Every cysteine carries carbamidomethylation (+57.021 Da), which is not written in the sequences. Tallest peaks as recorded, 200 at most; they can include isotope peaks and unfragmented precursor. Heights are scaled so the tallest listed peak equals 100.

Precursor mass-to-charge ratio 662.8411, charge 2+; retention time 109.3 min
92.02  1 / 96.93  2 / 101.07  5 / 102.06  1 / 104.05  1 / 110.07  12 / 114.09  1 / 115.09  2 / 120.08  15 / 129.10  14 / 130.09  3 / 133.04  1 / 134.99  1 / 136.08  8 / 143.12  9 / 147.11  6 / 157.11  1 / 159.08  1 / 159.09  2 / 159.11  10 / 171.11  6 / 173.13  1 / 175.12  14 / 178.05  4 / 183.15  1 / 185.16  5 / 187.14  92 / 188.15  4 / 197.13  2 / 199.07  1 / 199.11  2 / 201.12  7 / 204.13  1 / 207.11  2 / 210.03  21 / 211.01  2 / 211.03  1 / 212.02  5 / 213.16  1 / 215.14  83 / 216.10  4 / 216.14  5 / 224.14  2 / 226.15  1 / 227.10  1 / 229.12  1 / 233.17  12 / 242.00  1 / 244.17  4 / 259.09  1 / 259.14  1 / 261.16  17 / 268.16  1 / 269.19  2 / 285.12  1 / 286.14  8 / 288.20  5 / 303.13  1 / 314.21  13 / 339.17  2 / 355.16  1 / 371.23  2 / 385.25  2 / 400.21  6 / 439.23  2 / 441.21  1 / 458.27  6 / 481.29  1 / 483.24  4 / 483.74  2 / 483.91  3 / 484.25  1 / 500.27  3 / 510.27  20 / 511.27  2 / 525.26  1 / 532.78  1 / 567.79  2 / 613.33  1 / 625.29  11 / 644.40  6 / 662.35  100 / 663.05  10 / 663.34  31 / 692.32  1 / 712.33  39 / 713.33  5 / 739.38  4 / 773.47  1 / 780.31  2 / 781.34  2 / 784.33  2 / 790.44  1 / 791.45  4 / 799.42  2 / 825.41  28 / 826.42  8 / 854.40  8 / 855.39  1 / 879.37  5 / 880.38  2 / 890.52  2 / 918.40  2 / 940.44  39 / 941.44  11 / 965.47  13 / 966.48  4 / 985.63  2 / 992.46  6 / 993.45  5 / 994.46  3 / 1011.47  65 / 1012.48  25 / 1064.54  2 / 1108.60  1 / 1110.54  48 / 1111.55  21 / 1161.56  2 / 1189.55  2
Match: TLVADISDAYTR, 99%
Modified residues: none
Monoisotopic mass: 1323.6670 Da
Error: +0.5 ppm
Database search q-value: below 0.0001
Protein: rRNA biogenesis protein RRP5 (Rrp5, Q9VC94)
Observed mass: 1323.668 Da
Residues whose order the peaks leave open: T1-L2, Y10-T11
Ions assigned:
136.08: Y immonium
143.12: internal VA-CO
157.11: y1-H2O
171.11: internal VA
173.13: internal IS-CO
175.12: y1
185.16: internal LV-CO
187.14: a2
188.15: a2 13C
197.13: b2-H2O
201.12: internal IS
213.16: internal LV
215.14: b2
216.14: b2 13C
229.12: internal DI
259.14: y2-NH3
286.14: internal VAD
314.21: b3
439.23: y3
500.27: b5
510.27: y4
511.27: y4 13C
625.29: y5
712.33: y6
713.33: y6 13C
825.41: y7
826.42: y7 13C
940.44: y8
941.44: y8 13C
1011.47: y9
1012.48: y9 13C
1110.54: y10
1111.55: y10 13C
Probably mixed in: RQPVEEDFSTHGFPSVR/3 at m/z 663.32, with y4 458.27, b4 481.29, b6 739.38, y7 799.42, b7 854.40, b10 1189.55

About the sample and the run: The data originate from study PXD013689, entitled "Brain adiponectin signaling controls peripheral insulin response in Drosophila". The origin of the sample is Drosophila melanogaster. Anti-Myc µMACS immunoprecipitation from whole larval lysate, SDS elution, trypsin digestion, nanoLC-MS/MS on EASY-nLC 1000 with Q Exactive Plus; Mascot/Proline identification, spectral-count quantification with an edgeR negative-binomial test. The sample: material: whole larvae lysate; extract: anti-Myc immunoprecipitation. Digestion enzyme: trypsin.